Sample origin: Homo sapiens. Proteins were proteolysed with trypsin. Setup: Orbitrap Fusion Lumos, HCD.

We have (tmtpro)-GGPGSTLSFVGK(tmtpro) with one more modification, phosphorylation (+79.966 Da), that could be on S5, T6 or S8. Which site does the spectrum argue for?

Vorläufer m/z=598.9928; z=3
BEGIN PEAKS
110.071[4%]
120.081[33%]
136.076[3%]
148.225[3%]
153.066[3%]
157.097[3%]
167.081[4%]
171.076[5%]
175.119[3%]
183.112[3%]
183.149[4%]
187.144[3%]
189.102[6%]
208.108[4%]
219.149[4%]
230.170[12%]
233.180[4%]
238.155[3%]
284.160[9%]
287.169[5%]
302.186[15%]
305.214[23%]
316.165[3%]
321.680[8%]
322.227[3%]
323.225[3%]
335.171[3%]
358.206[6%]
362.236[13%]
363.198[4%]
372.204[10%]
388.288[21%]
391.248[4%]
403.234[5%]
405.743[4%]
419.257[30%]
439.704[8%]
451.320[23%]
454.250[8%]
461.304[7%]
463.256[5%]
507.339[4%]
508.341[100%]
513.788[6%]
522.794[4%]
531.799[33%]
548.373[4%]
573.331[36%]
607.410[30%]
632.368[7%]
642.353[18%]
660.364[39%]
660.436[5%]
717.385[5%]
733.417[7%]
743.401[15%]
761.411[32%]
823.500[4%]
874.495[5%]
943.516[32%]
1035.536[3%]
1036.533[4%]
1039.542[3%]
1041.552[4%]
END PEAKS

S8 carries the modification: (tmtpro)-GGPGSTLS(ph)FVGK(tmtpro). Agreement with b6 at 761.411 and b7 at 874.495 is found for S8 but not for T6. The assignment to S8 agrees with b5 at 660.364, b6 at 761.411 and b7 at 874.495, while the assignment to S5 does not.

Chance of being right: 99%
Ion assignments: imm F 120.08, int VG 157.10, cleaved tag 305.21, b1 362.24, b2 419.26, y1 451.32, y2 508.34, b4 573.33, y3 607.41, a5 632.37, b5-H2O 642.35, b5 660.36, a6 733.42, b6-H2O 743.40, b6 761.41, y5-H3PO4 823.50, b7 874.50, b8-H3PO4 943.52